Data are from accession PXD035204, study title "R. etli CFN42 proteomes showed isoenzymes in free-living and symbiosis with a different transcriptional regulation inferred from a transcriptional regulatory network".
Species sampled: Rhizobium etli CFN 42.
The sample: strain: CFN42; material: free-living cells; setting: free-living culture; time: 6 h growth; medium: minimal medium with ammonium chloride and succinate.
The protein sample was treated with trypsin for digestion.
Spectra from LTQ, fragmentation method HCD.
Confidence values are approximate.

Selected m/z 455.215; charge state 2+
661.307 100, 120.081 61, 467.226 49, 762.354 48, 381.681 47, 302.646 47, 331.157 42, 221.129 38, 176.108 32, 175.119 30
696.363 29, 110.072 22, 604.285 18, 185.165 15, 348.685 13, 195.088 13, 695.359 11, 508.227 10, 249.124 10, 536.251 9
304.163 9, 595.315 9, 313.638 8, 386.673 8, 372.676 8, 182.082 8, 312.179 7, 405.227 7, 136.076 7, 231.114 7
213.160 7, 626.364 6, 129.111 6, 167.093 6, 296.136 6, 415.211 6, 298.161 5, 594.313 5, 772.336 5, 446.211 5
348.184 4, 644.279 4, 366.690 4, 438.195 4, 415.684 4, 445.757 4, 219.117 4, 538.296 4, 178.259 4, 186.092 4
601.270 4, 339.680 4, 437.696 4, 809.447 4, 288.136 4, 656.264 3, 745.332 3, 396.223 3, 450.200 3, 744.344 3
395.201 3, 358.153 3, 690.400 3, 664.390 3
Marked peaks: y_1 at 175.12 | y_2 at 304.16 | y_3 at 467.23 | y_4 at 604.29 | y_4²⁺ at 302.65 | y_5 at 661.31 | y_5²⁺ at 331.16 | y_6 at 762.35 | y_6²⁺ at 381.68 | b_2 at 249.12 | y_3-NH3 at 450.20 | y_5-NH3 at 644.28 | y_6-H2O at 744.34 | y_6-NH3 at 745.33 | y_6-H2O²⁺ at 372.68 | b_2-H2O at 231.11 | b_3-H2O at 288.14 | a_2 at 221.13 | parent-H2O²⁺ at 446.21 | internal-GH-CO at 167.09 | internal-GH at 195.09 | internal-TGH at 296.14 | internal-GHY at 358.15 | immonium H at 110.07 | immonium F at 120.08 | immonium Y at 136.08
Putative peptide: FTGHYER
How sure: 99%
Other possibilities: none in contention
Modifications: none
Formula: C41H56N12O12
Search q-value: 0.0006
Source protein: Hypothetical conserved membrane protein (RHE_CH01317, Q2KAL4)
Taxon: Rhizobium etli
Measured neutral mass: 908.415 Da
Residues the ladder does not order: none